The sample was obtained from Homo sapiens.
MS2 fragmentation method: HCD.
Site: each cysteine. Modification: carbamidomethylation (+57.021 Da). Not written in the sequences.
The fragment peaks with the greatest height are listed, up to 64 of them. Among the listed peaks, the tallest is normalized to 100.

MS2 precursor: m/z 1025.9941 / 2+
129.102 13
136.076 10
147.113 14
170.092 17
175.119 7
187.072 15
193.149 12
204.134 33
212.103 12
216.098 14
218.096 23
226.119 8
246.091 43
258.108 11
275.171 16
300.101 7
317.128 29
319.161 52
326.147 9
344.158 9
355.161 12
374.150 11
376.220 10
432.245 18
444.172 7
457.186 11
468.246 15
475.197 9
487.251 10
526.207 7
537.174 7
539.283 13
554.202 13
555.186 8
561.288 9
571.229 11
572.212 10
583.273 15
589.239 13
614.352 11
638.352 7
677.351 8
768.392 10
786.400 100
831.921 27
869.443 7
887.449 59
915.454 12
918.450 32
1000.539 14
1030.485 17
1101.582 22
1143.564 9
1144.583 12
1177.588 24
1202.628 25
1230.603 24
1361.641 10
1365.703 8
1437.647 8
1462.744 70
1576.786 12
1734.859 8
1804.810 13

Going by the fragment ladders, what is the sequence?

The precursor ion at m/z 1025.9941 carries charge 2+, so its neutral mass is 2049.974 Da.

y ladder from the C-terminus, baseline water + proton = 19.018:
y1 147.113: +128.095 = K
y2 204.134: +57.021 = G
y3 319.161: +115.027 = maybe D
y4 432.245: +113.084 = L/I
y5 561.288: +129.043 = E
y7 786.400: +225.112 = perhaps P + Q (order unknown)
y8 887.449: +101.049 = T
y9 1000.539: +113.090 = L/I
y10 1101.582: +101.043 = T
y11 1202.628: +101.046 = T
y12 1365.703: +163.075 = Y
y13 1462.744: +97.041 = P
y14 1576.786: +114.042 = N
y16 1734.859: +158.073 = perhaps A + S, or G + T (order unknown)
From the last y ion to the intact peptide (MH+): 316.12 = perhaps C(+57.02) + R (order unknown)

Series: b; read from: N-terminus; start: a proton (1.007):
b2 246.091: +245.084 = perhaps M + N (order unknown)
b3 317.128: +71.037 = A
b4 374.150: +57.022 = G
b5 475.197: +101.047 = T
b6 589.239: +114.042 = N

Reading, N- to C-terminus: <245.084>AGTNPYTTLT<225.112>EL<115.027>GK (unresolved stretches are given as masses). Read L as L or I.

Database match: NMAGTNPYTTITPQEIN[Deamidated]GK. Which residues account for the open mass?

NM accounts for the 245.084 gap (calc. 245.083).
PQ accounts for the 225.112 gap (calc. 225.111).
N[Deamidated] accounts for the 115.027 gap (calc. 115.027).
Calculated mass 2049.968 Da; observed 2049.974 Da.

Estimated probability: 99%
Fragment matches: 147.113: y1 +K, 204.134: y2 +G, 319.161: y3 +N[Deamidated], 432.245: y4 +I, 561.288: y5 +E, 786.400: y7 +PQ, 887.449: y8 +T, 1000.539: y9 +I, 1101.582: y10 +T, 1202.628: y11 +T, 1365.703: y12 +Y, 1462.744: y13 +P, 1576.786: y14 +N, 1734.859: y16 +GT, 246.091: b2 +NM, 317.128: b3 +A, 374.150: b4 +G, 475.197: b5 +T, 589.239: b6 +N, 129.102: y1-H2O, 768.392: y7-H2O, 869.443: y8-H2O, 300.101: b3-NH3, 457.186: b5-H2O, 571.229: b6-H2O, 572.212: b6-NH3, 218.096: a2, 212.103: internal NP, 216.098: internal TN, 226.119: internal PQ, 258.108: internal QE, 344.158: internal AGTN, 355.161: internal PQE, 468.246: internal PQEI, 583.273: internal PQEIN[Deamidated], 677.351: internal PYTTIT, 136.076: imm. Y